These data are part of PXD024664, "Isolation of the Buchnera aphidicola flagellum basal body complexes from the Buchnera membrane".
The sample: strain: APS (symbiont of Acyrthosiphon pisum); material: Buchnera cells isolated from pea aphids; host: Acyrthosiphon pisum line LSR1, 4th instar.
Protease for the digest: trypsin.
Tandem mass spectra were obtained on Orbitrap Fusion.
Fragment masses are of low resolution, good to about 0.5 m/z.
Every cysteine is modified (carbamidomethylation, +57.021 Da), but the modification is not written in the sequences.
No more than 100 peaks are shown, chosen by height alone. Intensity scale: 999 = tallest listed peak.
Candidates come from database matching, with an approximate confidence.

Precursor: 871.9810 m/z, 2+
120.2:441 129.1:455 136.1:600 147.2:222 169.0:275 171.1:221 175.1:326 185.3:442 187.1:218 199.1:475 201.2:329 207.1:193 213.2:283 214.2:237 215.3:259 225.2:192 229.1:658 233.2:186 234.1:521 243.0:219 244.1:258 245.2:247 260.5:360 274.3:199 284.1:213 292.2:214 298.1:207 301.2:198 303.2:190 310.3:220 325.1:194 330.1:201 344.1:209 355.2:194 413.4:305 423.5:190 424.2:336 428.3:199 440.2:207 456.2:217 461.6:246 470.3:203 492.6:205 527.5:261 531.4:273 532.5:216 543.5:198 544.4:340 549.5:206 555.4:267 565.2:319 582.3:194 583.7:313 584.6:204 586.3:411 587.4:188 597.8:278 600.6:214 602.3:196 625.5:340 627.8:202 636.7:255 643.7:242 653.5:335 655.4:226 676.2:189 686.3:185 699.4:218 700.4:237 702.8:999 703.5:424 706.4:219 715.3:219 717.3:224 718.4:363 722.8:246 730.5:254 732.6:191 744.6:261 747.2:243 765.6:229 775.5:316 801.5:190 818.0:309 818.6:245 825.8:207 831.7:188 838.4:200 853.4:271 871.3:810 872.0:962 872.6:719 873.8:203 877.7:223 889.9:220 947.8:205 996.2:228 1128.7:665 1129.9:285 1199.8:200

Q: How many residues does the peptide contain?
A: Number of residues: 16.

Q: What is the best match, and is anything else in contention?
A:
1. DLVESAPTVLKENISK - near certain

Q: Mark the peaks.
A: 147.2 [y1 +K], 234.1 [y2 +S], 718.4 [y6], 1128.7 [y10], 1199.8 [y11 +A], 600.6 [y11++], 229.1 [b2 +DL], 544.4 [b5 +VES], 129.1 [y1-H2O], 700.4 [y6-H2O], 201.2 [a2], 1129.9 [y10 isotope]

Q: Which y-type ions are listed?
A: y1, y2, y6, y10 and y11.

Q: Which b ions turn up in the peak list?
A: b2 and b5.

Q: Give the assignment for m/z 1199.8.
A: The signal at m/z 1199.8 corresponds to y11, namely the last 11 residues (APTVLKENISK), charge 1+.